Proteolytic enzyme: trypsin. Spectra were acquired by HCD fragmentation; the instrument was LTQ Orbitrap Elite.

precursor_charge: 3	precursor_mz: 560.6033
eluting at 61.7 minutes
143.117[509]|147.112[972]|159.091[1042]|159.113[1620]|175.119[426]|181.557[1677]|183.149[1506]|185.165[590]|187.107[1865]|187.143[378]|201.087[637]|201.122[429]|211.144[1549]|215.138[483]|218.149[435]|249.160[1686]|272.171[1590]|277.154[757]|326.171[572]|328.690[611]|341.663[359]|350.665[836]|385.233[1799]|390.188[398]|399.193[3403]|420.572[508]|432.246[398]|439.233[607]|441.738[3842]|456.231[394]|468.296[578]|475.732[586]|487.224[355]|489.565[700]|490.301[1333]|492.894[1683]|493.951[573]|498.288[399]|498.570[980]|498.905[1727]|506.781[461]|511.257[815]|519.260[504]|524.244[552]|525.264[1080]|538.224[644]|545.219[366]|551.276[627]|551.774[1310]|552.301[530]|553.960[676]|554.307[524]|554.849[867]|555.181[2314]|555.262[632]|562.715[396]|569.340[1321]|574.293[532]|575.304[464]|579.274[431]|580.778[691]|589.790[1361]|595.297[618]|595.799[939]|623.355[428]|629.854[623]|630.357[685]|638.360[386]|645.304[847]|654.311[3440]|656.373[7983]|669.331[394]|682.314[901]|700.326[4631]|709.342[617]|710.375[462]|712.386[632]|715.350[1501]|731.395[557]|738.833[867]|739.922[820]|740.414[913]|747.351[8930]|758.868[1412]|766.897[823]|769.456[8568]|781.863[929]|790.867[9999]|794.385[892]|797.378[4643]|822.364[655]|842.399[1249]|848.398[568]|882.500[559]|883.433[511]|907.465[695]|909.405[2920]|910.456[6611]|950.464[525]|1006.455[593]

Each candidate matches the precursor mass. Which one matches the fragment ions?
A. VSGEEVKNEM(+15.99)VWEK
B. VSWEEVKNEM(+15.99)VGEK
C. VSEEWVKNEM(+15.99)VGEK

B; VSWEEVKNEM(+15.99)VGEK. Looking at matched b and y ions, we get 6 for A, 12 for B and 10 for C.

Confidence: 99%
Fragment ions: 147.112 y1+, 159.091 imm. W, 159.113 a2+, 187.107 b2+, 432.246 y4+, 475.732 y8++, 498.570 y12+++, 498.905 y12+++ isotope, 525.264 y9++, 579.274 y5+, 580.778 y10-H2O++, 589.790 y10++, 645.304 y11-H2O++, 654.311 y11++, 715.350 y12-CH4SO++, 738.833 y12-NH3++, 747.351 y12++, 758.868 y13-CH4SO++, 781.863 y13-H2O++, 790.867 y13++, 822.364 y7+, 950.464 y8+
Likely interfering peptide: AELRDDPIISTHLAK (3+, m/z 560.31): 201.087 b2+, 218.149 y2+, 569.340 y5+, 656.373 y6+, 700.326 b6+, 769.456 y7+, 797.378 b7+, 910.456 b8+